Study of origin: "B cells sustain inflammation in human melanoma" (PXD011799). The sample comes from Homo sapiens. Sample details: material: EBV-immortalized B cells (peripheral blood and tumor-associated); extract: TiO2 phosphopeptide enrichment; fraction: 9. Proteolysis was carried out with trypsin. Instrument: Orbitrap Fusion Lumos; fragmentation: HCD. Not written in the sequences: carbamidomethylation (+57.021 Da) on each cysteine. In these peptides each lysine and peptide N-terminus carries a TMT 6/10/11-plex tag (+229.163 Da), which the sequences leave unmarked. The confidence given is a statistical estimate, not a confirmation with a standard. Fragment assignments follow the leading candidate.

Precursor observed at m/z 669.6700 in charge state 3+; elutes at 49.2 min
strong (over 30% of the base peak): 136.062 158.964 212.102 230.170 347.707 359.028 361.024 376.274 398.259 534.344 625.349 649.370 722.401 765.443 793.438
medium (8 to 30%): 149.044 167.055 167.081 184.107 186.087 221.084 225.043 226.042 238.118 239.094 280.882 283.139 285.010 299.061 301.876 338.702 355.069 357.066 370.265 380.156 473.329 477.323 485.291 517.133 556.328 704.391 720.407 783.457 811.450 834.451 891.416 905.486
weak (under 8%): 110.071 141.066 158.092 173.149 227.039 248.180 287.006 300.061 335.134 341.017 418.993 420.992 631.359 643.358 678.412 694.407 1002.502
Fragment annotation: [(230.170, "tag ion"), (283.139, "int APN"), (370.265, "a2"), (376.274, "y1"), (398.259, "b2"), (477.323, "y2"), (485.291, "b3"), (534.344, "y3"), (556.328, "b4"), (625.349, "b5-H3PO4"), (631.359, "y4-H2O"), (649.370, "y4"), (720.407, "y5"), (722.401, "b6-H3PO4"), (793.438, "b7-H3PO4"), (834.451, "y6"), (891.416, "b7"), (905.486, "y7"), (1002.502, "y8-NH3")]
Assignment: PASAS[Phospho]PAPNANADGTK
Est. probability: 99%
PTMs: phosphorylation on S5
Calculated monoisotopic mass: 2005.9876 Da
Precursor mass error: +0.3 ppm
Cleavages seen: 11 of 15
Observed mass: 2005.988 Da